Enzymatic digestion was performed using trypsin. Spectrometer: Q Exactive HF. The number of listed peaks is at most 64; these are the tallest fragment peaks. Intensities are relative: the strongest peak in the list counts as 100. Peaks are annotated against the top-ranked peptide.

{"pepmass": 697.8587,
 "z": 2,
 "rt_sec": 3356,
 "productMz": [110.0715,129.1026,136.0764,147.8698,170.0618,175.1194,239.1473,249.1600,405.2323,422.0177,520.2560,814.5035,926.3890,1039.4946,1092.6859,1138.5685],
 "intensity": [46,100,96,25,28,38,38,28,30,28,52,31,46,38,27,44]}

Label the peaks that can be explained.
175.1194 (y1), 405.2323 (y3), 520.2560 (y4), 926.3890 (y7), 1039.4946 (y8), 1138.5685 (y9), 239.1473 (b2-H2O), 136.0764 (Imm-Y)

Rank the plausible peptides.
KQVLQYDDVMR 0.99

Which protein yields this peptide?
Protein translocase subunit SecA (secA, Q04J70, Streptococcus pneumoniae), residues 594 to 604.